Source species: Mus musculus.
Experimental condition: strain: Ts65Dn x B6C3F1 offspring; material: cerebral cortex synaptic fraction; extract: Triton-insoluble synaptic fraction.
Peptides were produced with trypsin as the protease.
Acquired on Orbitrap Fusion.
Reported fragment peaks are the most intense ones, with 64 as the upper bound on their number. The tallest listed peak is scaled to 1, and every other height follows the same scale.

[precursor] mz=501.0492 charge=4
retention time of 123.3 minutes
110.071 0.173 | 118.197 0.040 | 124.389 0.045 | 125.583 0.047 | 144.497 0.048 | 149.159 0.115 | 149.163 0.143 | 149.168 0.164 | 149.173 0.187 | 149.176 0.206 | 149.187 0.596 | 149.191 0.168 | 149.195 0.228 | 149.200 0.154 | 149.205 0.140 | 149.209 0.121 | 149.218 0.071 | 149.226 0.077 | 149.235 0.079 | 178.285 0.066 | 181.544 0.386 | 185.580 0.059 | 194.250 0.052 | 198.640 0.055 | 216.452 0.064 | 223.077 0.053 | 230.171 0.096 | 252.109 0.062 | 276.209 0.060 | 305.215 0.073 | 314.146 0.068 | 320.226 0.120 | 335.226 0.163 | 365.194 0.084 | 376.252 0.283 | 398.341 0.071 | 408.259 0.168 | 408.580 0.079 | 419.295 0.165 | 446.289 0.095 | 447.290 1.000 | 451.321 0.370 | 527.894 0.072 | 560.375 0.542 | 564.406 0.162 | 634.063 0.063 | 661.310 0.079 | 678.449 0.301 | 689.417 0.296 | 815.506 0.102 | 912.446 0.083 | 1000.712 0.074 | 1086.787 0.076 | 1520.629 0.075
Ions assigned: y1 +K[+304.2071] 451.321, y2 +I 564.406, y3 +N 678.449, y4 +H 815.506, y4++ 408.259, b1 +[+304.2071]-A 376.252, b2 +A 447.290, b3 +L 560.375, b4 +E 689.417, a2 419.295, internal HN 252.109, internal AQN 314.146, internal LHN 365.194, H immonium 110.071, intact tag 305.215
Peptide: [+304.2071]-AALEAQNALHNIK[+304.2071] (almost certain, 99%)
Modifications: a TMTpro tag on the N-terminus and a TMTpro tag on K13
Calculated monoisotopic mass: 2000.1664 Da
Precursor error: +0.6 ppm
From protein: CUGBP Elav-like family member 2 (Celf2, Q9Z0H4)
Protein's organism: Mus musculus
Neutral mass: 2000.168 Da
Stretches of unproven order: A5-L9